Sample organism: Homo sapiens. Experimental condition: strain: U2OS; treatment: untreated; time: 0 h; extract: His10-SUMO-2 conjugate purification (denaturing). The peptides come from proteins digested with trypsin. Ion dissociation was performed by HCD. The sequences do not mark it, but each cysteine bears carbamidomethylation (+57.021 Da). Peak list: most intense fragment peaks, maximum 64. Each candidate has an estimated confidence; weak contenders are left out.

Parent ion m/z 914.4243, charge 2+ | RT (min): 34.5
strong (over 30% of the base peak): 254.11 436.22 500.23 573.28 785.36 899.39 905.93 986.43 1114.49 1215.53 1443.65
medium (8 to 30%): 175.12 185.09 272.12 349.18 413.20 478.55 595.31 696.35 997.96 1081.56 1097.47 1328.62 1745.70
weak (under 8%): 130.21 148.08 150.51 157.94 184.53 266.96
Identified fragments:
175.12  y1
349.18  y3
436.22  y4
573.28  y5
785.36  y7
899.39  y8
986.43  y9
1114.49  y10
1215.53  y11
1328.62  y12
1443.65  y13
185.09  b2
272.12  b3
500.23  b5
1097.47  y10-17
254.11  b3-18
595.31  b6-18
696.35  b7-18
413.20  internal PSID
Assignment: SPSIDLTQSNPDHSSSR, 0.99
Molecular formula: C73H118N24O31
Mass error: -3.0 ppm
Cleavages seen: 13 of 16
Precursor neutral mass: 1826.834 Da